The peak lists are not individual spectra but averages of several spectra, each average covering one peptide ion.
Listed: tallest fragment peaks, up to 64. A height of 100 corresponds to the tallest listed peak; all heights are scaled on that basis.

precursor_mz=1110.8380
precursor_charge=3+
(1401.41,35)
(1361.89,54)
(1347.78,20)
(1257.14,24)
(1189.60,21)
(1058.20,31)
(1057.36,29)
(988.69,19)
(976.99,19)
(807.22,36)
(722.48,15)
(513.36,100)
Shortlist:
1. NSSQHSVGS(ph)HSVSSQEHKKEHSTHDLPAGR, 10%
2. NSSQHSVGSHS(ph)VSSQEHKKEHSTHDLPAGR, 10%
3. NSSQHS(ph)VGSHSVSSQEHKKEHSTHDLPAGR, 5%
4. NSSQHSVGSHSVS(ph)SQEHKKEHSTHDLPAGR, 5%
The peaks do not settle the modification site.
Peaks accounted for (best match): 513.36 y5, 1347.78 y12, 807.22 y14^2+, 722.48 b14-H2O^2+ or b7-H2O, 1189.60 b21^2+ or b12-H3PO4

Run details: The sample derives from Plasmodium falciparum. The technique used to fragment the peptides was CID. Fragment m/z values are accurate only to about 0.5.